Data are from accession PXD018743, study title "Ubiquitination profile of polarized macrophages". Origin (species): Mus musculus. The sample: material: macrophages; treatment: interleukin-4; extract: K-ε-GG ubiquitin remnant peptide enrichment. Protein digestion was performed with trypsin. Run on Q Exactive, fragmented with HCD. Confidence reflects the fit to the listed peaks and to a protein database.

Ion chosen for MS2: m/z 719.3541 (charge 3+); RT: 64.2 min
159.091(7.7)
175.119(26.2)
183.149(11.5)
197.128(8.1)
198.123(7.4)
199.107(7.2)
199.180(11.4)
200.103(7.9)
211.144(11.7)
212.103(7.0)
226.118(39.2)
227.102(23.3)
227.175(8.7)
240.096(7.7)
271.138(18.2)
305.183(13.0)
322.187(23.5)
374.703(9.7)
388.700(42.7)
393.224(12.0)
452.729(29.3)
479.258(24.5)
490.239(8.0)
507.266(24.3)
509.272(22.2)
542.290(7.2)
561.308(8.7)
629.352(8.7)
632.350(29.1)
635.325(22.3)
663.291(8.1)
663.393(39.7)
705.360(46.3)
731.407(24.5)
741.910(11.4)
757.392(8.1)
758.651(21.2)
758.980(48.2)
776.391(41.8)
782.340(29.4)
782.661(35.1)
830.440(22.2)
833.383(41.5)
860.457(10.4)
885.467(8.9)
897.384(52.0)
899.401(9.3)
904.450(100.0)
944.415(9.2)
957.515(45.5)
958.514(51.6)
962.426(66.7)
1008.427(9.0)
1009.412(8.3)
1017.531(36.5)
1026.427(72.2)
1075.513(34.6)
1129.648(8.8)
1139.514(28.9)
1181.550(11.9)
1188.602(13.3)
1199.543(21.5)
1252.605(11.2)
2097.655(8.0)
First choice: IK(+114.04)ADYAQLLEDM(+15.99)QNAFR
Confidence: almost certain, 99%
Close rivals: -
Error: +1.7 ppm
Intensity explained: 54%
Taxon: Mus musculus
Neutral mass: 2155.040 Da
Residues the ladder does not order: I1-D4, D11-M12
Fragment ions: y1 +R = 175.119, y2 +F = 322.187, y3 +A = 393.224, y4 +N = 507.266, y5 +Q = 635.325, y7 +DM(+15.99) = 897.384, y8 +E = 1026.427, y9 +L = 1139.514, y10 +L = 1252.605, b4 = 542.290, b5 +Y = 705.360, b6 +A = 776.391, b6²⁺ = 388.700, b7 +Q = 904.450, b7²⁺ = 452.729, b8 +L = 1017.531, b8²⁺ = 509.272, y4-NH3 = 490.239, y7-CH4SO = 833.383, y8-CH4SO = 962.426, y8-H2O = 1008.427, y8-NH3 = 1009.412, y9-CH4SO = 1075.513, y10-CH4SO = 1188.602, internal LL-CO = 199.180, internal AQ = 200.103, internal LL = 227.175